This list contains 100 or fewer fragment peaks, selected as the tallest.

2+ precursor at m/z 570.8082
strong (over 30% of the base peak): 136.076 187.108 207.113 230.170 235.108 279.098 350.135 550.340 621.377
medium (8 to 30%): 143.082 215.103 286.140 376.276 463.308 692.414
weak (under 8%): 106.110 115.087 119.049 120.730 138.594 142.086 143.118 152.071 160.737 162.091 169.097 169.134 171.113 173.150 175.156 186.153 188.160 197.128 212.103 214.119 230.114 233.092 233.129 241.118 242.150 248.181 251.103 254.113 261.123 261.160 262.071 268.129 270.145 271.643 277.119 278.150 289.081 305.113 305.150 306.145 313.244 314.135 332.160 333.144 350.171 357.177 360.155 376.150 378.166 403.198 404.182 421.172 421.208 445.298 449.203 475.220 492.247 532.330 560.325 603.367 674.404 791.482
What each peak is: 376.276 -> y1, 463.308 -> y2, 550.340 -> y3, 621.377 -> y4, 692.414 -> y5, 791.482 -> y6, 235.108 -> b2, 350.135 -> b3, 449.203 -> b4, 445.298 -> y2-H2O, 532.330 -> y3-H2O, 603.367 -> y4-H2O, 674.404 -> y5-H2O, 207.113 -> a2, 421.208 -> a4, 115.087 -> AA-CO internal, 143.082 -> AA internal, 143.118 -> VA-CO internal, 171.113 -> VA internal, 187.108 -> DV-CO internal, 212.103 -> AAS-H2O internal, 215.103 -> DV internal, 230.114 -> AAS internal, 242.150 -> VAA internal, 251.103 -> YD-CO internal, 279.098 -> YD internal, 286.140 -> DVA internal, 357.177 -> DVAA internal, 378.166 -> YDV internal, 136.076 -> immonium Y, 230.170 -> intact tag
Peptide call: AYDVAASSK[TMT6plex], 0.99
Molecular formula: C47[13C]4H82N11[15N]O17
Precursor error: -0.6 ppm
Intensity explained: 87%
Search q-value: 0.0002
Observed mass: 1139.602 Da

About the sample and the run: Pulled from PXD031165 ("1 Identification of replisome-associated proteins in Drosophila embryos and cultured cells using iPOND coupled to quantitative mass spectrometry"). The origin of the sample is Drosophila melanogaster. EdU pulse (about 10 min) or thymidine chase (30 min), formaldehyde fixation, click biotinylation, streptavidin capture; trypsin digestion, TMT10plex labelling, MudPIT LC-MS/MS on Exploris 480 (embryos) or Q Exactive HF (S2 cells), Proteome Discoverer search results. Recorded for this sample: material: whole embryos; time: 3-5 h after egg laying (post-MZT); extract: iPOND streptavidin pull-down of EdU-labelled nascent chromatin; multiplexed conditions: EdU pulse and thymidine chase replicates. Digestion: trypsin. Precursor fragmentation: HCD.